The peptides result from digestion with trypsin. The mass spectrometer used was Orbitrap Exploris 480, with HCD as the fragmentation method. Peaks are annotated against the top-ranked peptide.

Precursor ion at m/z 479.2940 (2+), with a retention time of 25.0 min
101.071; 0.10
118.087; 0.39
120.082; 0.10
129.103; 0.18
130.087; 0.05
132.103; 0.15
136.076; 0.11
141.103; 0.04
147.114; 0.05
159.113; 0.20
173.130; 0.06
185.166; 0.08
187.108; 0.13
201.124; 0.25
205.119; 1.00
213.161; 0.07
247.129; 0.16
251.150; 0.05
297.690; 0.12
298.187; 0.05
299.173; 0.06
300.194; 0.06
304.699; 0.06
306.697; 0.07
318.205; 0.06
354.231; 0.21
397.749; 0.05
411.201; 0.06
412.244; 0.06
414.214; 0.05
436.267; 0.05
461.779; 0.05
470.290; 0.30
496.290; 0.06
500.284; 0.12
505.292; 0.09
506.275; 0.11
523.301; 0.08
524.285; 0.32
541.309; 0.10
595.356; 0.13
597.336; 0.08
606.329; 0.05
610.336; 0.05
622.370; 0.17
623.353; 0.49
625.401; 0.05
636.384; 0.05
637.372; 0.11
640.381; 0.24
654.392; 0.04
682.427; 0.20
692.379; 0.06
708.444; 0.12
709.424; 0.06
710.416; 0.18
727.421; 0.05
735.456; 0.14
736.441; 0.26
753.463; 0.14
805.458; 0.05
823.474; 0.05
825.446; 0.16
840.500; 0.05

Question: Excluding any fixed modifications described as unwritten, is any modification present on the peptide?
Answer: Modifications to report: none.

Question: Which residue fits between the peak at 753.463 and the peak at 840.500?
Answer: Between the peaks lies a gap of 87.037, matching serine (S), for which the residue mass is 87.032.

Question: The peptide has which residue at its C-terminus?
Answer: Valine, symbol V.

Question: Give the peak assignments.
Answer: y1 118.09 | y2 205.12 | y3 318.21 | b5 541.31 | b6 640.38 | b7 753.46 | b8 840.50 | y2-H2O 187.11 | y3-H2O 300.19 | b4-NH3 411.20 | b5-H2O 523.30 | b5-NH3 524.29 | b6-H2O 622.37 | b6-NH3 623.35 | b7-H2O 735.46 | b7-NH3 736.44 | b8-NH3 823.47 | b8-NH3++ 412.24 | a1 101.07 | prec-H2O++ 470.29 | int(LS-CO) 173.13 | int(LV-CO) 185.17 | int(LS) 201.12 | int(LV) 213.16

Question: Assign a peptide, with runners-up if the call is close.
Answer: QGNKLVLSV
ID confidence: 0.99
Other contenders: none

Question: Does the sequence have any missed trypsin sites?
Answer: 1, after K4.

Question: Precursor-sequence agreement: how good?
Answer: Referenced to the computed m/z of 479.2900, the error is +8.3 ppm.

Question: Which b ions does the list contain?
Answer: b5, b6, b7 and b8.

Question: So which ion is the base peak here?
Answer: m/z 205.119 is labelled y2, which refers to the last 2 residues (SV), charge 1+.